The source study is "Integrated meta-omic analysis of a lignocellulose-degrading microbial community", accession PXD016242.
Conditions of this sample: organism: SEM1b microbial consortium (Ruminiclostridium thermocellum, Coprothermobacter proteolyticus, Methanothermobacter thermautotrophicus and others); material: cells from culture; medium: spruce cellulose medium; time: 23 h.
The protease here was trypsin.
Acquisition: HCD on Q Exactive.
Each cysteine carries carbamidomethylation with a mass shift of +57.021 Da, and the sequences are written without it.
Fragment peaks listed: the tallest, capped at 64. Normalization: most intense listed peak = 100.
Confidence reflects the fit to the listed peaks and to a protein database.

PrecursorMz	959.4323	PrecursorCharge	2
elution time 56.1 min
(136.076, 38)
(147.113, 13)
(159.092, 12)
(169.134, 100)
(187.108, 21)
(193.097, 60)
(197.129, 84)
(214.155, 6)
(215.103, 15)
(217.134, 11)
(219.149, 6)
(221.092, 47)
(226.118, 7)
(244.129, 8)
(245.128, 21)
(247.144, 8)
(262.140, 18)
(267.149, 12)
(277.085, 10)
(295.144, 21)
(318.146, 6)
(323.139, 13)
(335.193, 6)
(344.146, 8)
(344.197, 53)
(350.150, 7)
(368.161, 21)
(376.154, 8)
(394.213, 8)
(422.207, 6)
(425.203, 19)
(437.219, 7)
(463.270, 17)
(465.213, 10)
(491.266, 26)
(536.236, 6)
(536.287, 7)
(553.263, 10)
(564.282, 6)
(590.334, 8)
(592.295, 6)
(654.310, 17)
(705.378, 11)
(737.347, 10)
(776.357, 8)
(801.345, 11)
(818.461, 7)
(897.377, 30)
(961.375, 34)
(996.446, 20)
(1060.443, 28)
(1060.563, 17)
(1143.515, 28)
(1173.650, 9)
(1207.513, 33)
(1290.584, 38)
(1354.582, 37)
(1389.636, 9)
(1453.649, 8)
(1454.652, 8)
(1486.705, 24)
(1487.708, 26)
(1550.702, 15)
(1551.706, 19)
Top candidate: GYFPVFFVCM[Oxidation]TQYDK (confidence 0.99)
Chemical formula: C91H124N18O24S2
Calculated monoisotopic mass: 1916.8477 Da
Precursor mass error: +1.2 ppm
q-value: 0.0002
From protein: 2,3-bisphosphoglycerate-independent phosphoglycerate mutase (gpmI, A3DBQ2)
Protein positions: 284-298
Protein's organism: Acetivibrio thermocellus
Labelled peaks: y1 at 147.113; y2 at 262.140; y3 at 425.203; y4 at 553.263; y5 at 654.310; y6 at 801.345; y7 at 961.375; y8 at 1060.443; y9 at 1207.513; y10 at 1354.582; y11 at 1453.649; y12 at 1550.702; b2 at 221.092; b3 at 368.161; b4 at 465.213; b5 at 564.282; y2-H2O at 244.129; y4-NH3 at 536.236; y6-CH4SO at 737.347; y7-CH4SO at 897.377; y8-CH4SO at 996.446; y9-CH4SO at 1143.515; y10-CH4SO at 1290.584; y12-CH4SO at 1486.705; b3-H2O at 350.150; a2 at 193.097; a4 at 437.219; a5 at 536.287; int(FPV) at 344.197; int(VFF) at 394.213; int(FPVF) at 491.266; int(PVFFV) at 590.334; imm. Y at 136.076; y11 isotope at 1454.652; y12-CH4SO isotope at 1487.708; y12 isotope at 1551.706